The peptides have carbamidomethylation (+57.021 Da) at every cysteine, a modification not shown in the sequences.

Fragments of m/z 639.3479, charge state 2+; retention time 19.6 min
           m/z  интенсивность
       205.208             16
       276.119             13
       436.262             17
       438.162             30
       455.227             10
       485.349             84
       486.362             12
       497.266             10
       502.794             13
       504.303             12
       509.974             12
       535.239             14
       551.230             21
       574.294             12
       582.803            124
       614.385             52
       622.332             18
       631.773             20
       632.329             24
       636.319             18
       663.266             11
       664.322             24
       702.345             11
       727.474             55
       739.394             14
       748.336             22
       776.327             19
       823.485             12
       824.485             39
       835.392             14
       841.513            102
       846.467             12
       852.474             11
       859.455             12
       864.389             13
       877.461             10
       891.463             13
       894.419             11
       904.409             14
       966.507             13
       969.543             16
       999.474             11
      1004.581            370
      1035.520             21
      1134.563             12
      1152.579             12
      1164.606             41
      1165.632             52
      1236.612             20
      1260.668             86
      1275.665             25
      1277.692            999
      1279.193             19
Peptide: LCYNLEPLKK
Estimated confidence: high, 99%
Could also be: -
PTMs: only the fixed ones
Monoisotopic mass: 1276.6849 Da
Mass error: -2.9 ppm
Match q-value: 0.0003
Precursor neutral mass: 1276.681 Da
Fragment ions: 485.349 is y(4), 614.385 is y(5), 727.474 is y(6), 841.513 is y(7), 1004.581 is y(8), 502.794 is y(8) 2+, 1164.606 is y(9), 582.803 is y(9) 2+, 551.230 is b(4), 664.322 is b(5), 824.485 is y(7)-NH3, 574.294 is y(9)-NH3 2+, 776.327 is b(6)-NH3, 636.319 is a(5), 1277.692 is precursor

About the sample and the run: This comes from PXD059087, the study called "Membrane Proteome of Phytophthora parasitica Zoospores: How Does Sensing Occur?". The sample analysed here came from Phytophthora nicotianae. Recorded for this sample: material: zoospore flagella membrane fraction; time: zoospore stage; medium: V8 liquid medium, then 2% water agar for 7 days, zoospores released in water; extract: membrane-enriched (Mem-PER), SDS-PAGE gel band in-gel tryptic digest. Proteins were proteolysed with trypsin. Data were collected on timsTOF Pro.